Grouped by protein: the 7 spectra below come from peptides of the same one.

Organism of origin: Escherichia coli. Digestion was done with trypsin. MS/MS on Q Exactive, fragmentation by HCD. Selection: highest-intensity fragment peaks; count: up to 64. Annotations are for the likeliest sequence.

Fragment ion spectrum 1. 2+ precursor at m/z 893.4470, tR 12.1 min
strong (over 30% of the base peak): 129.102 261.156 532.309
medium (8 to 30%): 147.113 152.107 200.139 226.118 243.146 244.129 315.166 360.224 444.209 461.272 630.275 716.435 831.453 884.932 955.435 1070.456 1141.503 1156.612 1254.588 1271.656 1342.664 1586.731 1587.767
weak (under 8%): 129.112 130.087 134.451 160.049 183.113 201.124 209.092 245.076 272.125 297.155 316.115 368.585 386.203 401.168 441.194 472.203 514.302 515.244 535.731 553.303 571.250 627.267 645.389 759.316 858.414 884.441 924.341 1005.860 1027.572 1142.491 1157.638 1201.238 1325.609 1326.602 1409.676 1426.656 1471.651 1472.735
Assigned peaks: {"129.102": "y1-H2O", "130.087": "y1-NH3", "147.113": "y1", "183.113": "b2-NH3", "200.139": "b2", "201.124": "int. TV", "243.146": "y2-H2O", "244.129": "y2-NH3", "245.076": "int. DE", "261.156": "y2", "297.155": "b3-H2O", "315.166": "b3", "316.115": "int. DEA", "360.224": "y3", "386.203": "int. ATVN", "441.194": "int. DEK[+68.0262]", "444.209": "b4", "461.272": "y4", "514.302": "y9++", "515.244": "b5", "532.309": "y5", "535.731": "b9++", "571.250": "b10++", "630.275": "b6", "645.389": "y6", "716.435": "y7", "759.316": "b7", "831.453": "y8", "884.441": "p-H2O++", "884.932": "p-NH3++", "955.435": "b8", "1027.572": "y9", "1070.456": "b9", "1141.503": "b10", "1156.612": "y10", "1254.588": "b11", "1271.656": "y11", "1325.609": "b12", "1326.602": "b12 iso1", "1342.664": "y12", "1426.656": "b13", "1586.731": "y14"}
Best hit: AKDEADEK[+68.0262]DAIATVNK (prob. 99%)

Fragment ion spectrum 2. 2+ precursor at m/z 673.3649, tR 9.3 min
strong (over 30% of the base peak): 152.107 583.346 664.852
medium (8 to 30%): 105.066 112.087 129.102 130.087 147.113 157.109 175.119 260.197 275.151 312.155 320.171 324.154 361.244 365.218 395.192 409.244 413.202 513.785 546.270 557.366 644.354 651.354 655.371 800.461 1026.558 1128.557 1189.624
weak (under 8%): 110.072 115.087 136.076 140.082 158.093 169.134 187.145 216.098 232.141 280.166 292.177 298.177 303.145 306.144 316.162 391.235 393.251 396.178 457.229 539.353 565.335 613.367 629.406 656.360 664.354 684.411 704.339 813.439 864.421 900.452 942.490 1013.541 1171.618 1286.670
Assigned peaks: {"112.087": "imm(R-NH3)", "136.076": "imm(Y)", "157.109": "y1-H2O", "158.093": "y1-NH3", "175.119": "y1", "232.141": "y2", "292.177": "a2", "303.145": "b2-NH3", "316.162": "y3-NH3", "320.171": "b2", "513.785": "y9++", "546.270": "b4", "664.354": "p-H2O++", "664.852": "p-NH3++", "704.339": "b6", "800.461": "y7", "900.452": "b7", "1013.541": "b8", "1026.558": "y9", "1171.618": "b10", "1189.624": "y10"}
Best hit: RYPEGTK[+68.0262]LTGR (prob. 99%)

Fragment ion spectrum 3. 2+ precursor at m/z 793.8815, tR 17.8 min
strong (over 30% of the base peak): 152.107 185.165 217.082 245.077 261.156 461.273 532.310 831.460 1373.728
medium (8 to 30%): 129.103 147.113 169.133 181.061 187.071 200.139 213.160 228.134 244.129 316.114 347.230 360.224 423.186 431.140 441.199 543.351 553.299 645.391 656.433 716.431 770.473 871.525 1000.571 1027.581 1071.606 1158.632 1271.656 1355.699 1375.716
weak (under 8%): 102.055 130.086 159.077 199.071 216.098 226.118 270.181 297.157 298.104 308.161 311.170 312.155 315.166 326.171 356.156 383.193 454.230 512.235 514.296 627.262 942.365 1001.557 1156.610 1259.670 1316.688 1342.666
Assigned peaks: {"102.055": "imm(E)", "129.103": "y1-H2O", "130.086": "y1-NH3", "147.113": "y1", "159.077": "int. AD-CO", "187.071": "int. AD", "217.082": "a2", "244.129": "y2-NH3", "245.077": "b2", "261.156": "y2", "297.157": "int. TVN-H2O", "298.104": "b3-H2O", "308.161": "int. EK[+68.0262]-H2O", "312.155": "int. K[+68.0262]D", "315.166": "int. TVN", "316.114": "b3", "326.171": "int. EK[+68.0262]", "360.224": "y3", "383.193": "int. K[+68.0262]DA", "423.186": "int. DEK[+68.0262]-H2O", "431.140": "b4", "441.199": "int. DEK[+68.0262]", "461.273": "y4", "512.235": "int. ADEK[+68.0262]", "514.296": "y9++", "532.310": "y5", "645.391": "y6", "716.431": "y7", "831.460": "y8", "942.365": "b8", "1027.581": "y9", "1156.610": "y10", "1271.656": "y11"}
Best hit: DEADEK[+68.0262]DAIATVNK (prob. 99%)

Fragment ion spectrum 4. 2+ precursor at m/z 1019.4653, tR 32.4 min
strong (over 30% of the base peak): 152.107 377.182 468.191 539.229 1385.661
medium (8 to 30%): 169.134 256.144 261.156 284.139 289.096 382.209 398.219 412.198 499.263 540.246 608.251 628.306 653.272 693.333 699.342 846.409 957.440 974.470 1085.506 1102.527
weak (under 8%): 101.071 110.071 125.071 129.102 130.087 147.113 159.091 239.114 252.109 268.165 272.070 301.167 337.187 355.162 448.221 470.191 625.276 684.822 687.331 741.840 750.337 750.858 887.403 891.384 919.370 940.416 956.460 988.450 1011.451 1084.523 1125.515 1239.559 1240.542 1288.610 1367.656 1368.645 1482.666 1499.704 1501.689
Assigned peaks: {"101.071": "imm(Q)", "110.071": "imm(H)", "129.102": "y1-H2O", "130.087": "y1-NH3", "147.113": "y1", "159.091": "imm(W)", "239.114": "int. TH", "252.109": "int. HN", "256.144": "int. PW-CO", "261.156": "y2", "268.165": "int. K[+68.0262]A", "272.070": "b2", "284.139": "int. PW", "382.209": "int. K[+68.0262]AN", "398.219": "y3", "412.198": "int. PWQ", "468.191": "b3", "499.263": "y4", "539.229": "b4", "625.276": "a5", "628.306": "y5", "653.272": "b5", "684.822": "y11-NH3++", "693.333": "y11++", "699.342": "y6", "741.840": "y12-NH3++", "846.409": "y7", "919.370": "b7-NH3", "956.460": "y8-H2O", "957.440": "y8-NH3", "974.470": "y8", "1084.523": "y9-H2O", "1085.506": "y9-NH3", "1102.527": "y9", "1288.610": "y10", "1367.656": "y11-H2O", "1368.645": "y11-NH3", "1385.661": "y11", "1482.666": "y12-NH3", "1499.704": "y12"}
Best hit: [-17.0265]-QC[+57.0215]K[+68.0262]ANPWQQFAETHNK (prob. 99%)

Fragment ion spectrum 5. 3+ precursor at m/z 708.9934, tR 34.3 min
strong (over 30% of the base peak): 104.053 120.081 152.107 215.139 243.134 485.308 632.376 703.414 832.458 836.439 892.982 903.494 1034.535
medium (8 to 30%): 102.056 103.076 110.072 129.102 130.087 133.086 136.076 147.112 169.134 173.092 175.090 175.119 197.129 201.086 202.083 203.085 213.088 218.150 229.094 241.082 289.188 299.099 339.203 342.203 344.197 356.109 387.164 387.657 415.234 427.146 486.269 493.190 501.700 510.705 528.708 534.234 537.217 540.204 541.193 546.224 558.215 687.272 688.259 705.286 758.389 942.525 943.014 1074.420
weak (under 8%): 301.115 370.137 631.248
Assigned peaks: {"102.056": "imm(E)", "104.053": "imm(M)", "120.081": "imm(F)", "129.102": "y1-H2O", "130.087": "y1-NH3", "147.112": "y1", "173.092": "int. AE-CO", "175.090": "int. AM-CO", "201.086": "int. AE", "202.083": "int. SN", "203.085": "int. AM", "218.150": "y2", "229.094": "int. NN", "241.082": "b2-NH3", "289.188": "y3", "301.115": "int. DAN", "339.203": "int. K[+68.0262]AA", "344.197": "int. FK[+68.0262]", "356.109": "b3-NH3", "387.164": "int. SNNA", "415.234": "int. AFK[+68.0262]", "427.146": "b4-NH3", "485.308": "y4", "486.269": "int. AFK[+68.0262]A", "540.204": "b5-H2O", "541.193": "b5-NH3", "558.215": "b5", "632.376": "y5", "687.272": "b6-H2O", "688.259": "b6-NH3", "703.414": "y6", "705.286": "b6", "832.458": "y7", "903.494": "y8", "1034.535": "y9", "1074.420": "b10-NH3"}
Best hit: QEDANFSNNAMAEAFK[+68.0262]AAK (prob. 99%)

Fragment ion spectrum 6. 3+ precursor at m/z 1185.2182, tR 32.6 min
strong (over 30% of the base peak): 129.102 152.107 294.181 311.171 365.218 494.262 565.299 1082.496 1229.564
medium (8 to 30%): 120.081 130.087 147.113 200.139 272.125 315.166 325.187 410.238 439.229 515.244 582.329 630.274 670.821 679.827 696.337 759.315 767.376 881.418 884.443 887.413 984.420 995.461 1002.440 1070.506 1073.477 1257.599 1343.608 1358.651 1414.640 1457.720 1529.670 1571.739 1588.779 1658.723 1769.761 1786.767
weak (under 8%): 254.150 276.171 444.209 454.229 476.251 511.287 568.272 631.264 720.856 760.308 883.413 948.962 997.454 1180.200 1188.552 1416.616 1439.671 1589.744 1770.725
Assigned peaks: {"120.081": "imm(F)", "129.102": "y1-H2O", "130.087": "y1-NH3", "147.113": "y1", "200.139": "b2", "272.125": "int. AEA", "276.171": "y2-H2O", "294.181": "y2", "311.171": "int. NK[+68.0262]", "315.166": "b3", "325.187": "int. K[+68.0262]Q", "365.218": "y3", "410.238": "int. VNK[+68.0262]", "439.229": "int. NK[+68.0262]Q", "444.209": "b4", "454.229": "int. K[+68.0262]QE", "476.251": "y4-H2O", "494.262": "y4", "511.287": "int. TVNK[+68.0262]", "515.244": "b5", "565.299": "y5", "568.272": "int. NK[+68.0262]QE", "630.274": "b6", "670.821": "b13-H2O++", "679.827": "b13++", "696.337": "y6", "759.315": "b7", "767.376": "y7", "881.418": "y8", "884.443": "b16++", "887.413": "b8", "984.420": "b9-H2O", "995.461": "y9", "1002.440": "b9", "1070.506": "b19++", "1073.477": "b10", "1082.496": "y10", "1229.564": "y11", "1257.599": "b12", "1343.608": "y12", "1358.651": "b13", "1414.640": "y13", "1457.720": "b14", "1529.670": "y14", "1658.723": "y15", "1769.761": "y16-NH3", "1786.767": "y16"}
Best hit: AKDEADEKDAIATVNK[+68.0262]QEDANFSNNAMAEAFK (prob. 99%)

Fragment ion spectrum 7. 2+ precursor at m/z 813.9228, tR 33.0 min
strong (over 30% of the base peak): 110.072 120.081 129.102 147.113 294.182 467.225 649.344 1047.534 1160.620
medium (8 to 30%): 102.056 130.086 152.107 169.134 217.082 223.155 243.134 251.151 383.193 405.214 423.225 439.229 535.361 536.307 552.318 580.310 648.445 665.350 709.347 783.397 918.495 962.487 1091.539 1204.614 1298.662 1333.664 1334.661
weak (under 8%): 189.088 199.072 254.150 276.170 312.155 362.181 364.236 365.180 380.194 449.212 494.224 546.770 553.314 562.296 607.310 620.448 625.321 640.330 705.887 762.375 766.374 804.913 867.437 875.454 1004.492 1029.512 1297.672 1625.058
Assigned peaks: {"102.056": "imm(E)", "110.072": "imm(H)", "120.081": "imm(F)", "129.102": "y1-H2O", "130.086": "y1-NH3", "147.113": "y1", "189.088": "a2", "199.072": "b2-H2O", "217.082": "b2", "223.155": "int. LH-CO", "243.134": "int. LE", "251.151": "int. LH", "254.150": "int. GK[+68.0262]", "276.170": "y2-H2O", "294.182": "y2", "312.155": "b3-H2O", "362.181": "int. HLE-H2O", "364.236": "int. LHL", "365.180": "int. EGK[+68.0262]-H2O", "380.194": "int. HLE", "383.193": "int. EGK[+68.0262]", "405.214": "y3-H2O", "423.225": "y3", "439.229": "a4", "449.212": "b4-H2O", "467.225": "b4", "536.307": "y4", "552.318": "a5", "562.296": "b5-H2O", "580.310": "b5", "640.330": "y10-H2O++", "649.344": "y10++", "665.350": "y5", "705.887": "y11++", "709.347": "b6", "766.374": "b7", "804.913": "p-H2O++", "918.495": "y7", "962.487": "b8", "1047.534": "y8", "1091.539": "b9", "1160.620": "y9", "1204.614": "b10", "1297.672": "y10", "1333.664": "b11", "1334.661": "b11 iso1"}
Best hit: DTLHLEGK[+68.0262]ELEFK (prob. 99%)

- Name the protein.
  Small ribosomal subunit protein bS1 (rpsA, P0AG69).

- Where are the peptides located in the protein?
  DTLHLEGKELEFK (143-155), RYPEGTKLTGR (273-283), QCKANPWQQFAETHNK (348-363), AKDEADEKDAIATVNK (521-536), AKDEADEKDAIATVNKQEDANFSNNAMAEAFK (521-552), DEADEKDAIATVNK (523-536), QEDANFSNNAMAEAFKAAK (537-555).

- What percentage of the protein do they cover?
  75 of its 557 residues (13%).